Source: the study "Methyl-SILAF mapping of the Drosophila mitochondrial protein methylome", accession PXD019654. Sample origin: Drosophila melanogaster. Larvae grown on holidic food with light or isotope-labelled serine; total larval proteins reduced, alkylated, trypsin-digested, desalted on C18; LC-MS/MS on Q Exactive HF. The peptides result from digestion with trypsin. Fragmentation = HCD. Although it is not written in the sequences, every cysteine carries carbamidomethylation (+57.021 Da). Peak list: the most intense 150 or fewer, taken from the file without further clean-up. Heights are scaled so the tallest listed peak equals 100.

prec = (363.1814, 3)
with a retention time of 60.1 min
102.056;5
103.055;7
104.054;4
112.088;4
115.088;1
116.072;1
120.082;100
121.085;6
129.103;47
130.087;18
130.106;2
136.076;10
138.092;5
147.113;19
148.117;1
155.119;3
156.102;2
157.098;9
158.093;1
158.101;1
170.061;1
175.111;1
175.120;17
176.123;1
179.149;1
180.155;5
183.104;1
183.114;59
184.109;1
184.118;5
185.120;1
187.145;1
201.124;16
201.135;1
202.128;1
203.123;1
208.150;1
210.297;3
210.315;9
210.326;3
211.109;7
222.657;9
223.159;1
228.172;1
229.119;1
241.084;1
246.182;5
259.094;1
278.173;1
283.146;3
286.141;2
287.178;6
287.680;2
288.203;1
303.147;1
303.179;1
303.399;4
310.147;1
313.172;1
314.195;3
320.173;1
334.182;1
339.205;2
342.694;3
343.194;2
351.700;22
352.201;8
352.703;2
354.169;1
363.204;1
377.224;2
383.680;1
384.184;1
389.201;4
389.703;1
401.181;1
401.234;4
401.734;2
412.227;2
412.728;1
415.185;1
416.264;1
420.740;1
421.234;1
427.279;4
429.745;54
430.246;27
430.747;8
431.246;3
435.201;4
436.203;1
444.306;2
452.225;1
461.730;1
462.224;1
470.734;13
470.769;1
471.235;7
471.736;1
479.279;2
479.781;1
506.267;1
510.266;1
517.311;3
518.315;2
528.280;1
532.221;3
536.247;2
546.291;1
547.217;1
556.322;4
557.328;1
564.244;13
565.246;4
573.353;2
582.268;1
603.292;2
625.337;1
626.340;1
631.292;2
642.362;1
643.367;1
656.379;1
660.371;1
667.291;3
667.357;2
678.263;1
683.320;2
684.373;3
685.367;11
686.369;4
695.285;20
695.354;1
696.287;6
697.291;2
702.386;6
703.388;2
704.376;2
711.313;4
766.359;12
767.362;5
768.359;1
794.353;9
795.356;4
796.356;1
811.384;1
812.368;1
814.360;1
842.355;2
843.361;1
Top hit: FYRDEMVK [0.99]
Modifications: none
Elemental formula: C49H74N12O14S
Mass error: +5.1 ppm
Intensity explained: 38%
From protein: Small ribosomal subunit protein uS15m (bonsai, Q8WTC1)
Organism: Drosophila melanogaster
Neutral mass: 1086.522 Da
Peak labels:
* 102.056 = imm E
* 104.054 = imm M
* 112.088 = imm R-NH3
* 120.082 = imm F
* 121.085 = imm F M+1
* 129.103 = y1-H2O
* 130.087 = y1-NH3
* 130.106 = y1-H2O M+1
* 136.076 = imm Y
* 147.113 = y1
* 148.117 = y1 M+1
* 228.172 = y2-H2O
* 246.182 = y2
* 283.146 = a2
* 377.224 = y3
* 389.201 = y6²⁺
* 389.703 = y6²⁺ M+1
* 401.181 = internal RDE
* 435.201 = internal YRD
* 436.203 = internal YRD M+1
* 461.730 = y7-H2O²⁺
* 462.224 = y7-NH3²⁺
* 470.734 = y7²⁺
* 471.235 = y7²⁺ M+1
* 471.736 = y7²⁺ M+2
* 506.267 = y4
* 532.221 = internal RDEM
* 564.244 = internal YRDE
* 565.246 = internal YRDE M+1
* 582.268 = b4
* 683.320 = a5
* 711.313 = b5
* 814.360 = a6
* 842.355 = b6
* 843.361 = b6 M+1